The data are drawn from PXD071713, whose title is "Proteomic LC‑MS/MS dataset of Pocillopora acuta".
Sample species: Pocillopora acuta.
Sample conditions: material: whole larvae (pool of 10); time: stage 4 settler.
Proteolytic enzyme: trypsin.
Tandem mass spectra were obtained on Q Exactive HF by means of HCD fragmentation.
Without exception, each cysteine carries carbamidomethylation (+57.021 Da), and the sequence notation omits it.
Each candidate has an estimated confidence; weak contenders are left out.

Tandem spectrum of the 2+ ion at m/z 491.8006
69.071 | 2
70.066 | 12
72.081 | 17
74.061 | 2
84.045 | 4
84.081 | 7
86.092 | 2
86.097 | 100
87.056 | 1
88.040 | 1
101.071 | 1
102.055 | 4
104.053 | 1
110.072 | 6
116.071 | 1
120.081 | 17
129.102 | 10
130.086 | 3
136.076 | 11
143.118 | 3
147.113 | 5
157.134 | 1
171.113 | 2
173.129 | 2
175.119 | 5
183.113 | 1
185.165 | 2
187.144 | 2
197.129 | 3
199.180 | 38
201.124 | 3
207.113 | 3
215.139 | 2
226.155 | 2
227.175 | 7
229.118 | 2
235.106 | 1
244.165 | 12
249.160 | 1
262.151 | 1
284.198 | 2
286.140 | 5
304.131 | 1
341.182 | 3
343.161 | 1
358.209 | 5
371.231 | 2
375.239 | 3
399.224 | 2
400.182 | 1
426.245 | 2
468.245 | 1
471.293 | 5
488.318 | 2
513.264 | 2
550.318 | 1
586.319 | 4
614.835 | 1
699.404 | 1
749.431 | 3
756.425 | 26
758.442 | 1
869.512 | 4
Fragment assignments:
70.066 → imm P
84.081 → imm K-17
86.097 → imm L/I
87.056 → imm N
88.040 → imm D
129.102 → y1-18
130.086 → y1-17
143.118 → internal IG-28
147.113 → y1
171.113 → internal IG
199.180 → a2
201.124 → internal ID-28
226.155 → y2-18
227.175 → b2
229.118 → internal ID
244.165 → y2
284.198 → b3
286.140 → internal GID
341.182 → y3-17
343.161 → internal DLN
358.209 → y3
399.224 → internal IGID
471.293 → y4
586.319 → y5
699.404 → y6
756.425 → y7
869.512 → y8
Top hit: IIGIDLNPK, probability 99%
Modifications: none
Molecular formula: C45H79N11O13
Share of listed intensity explained: 70%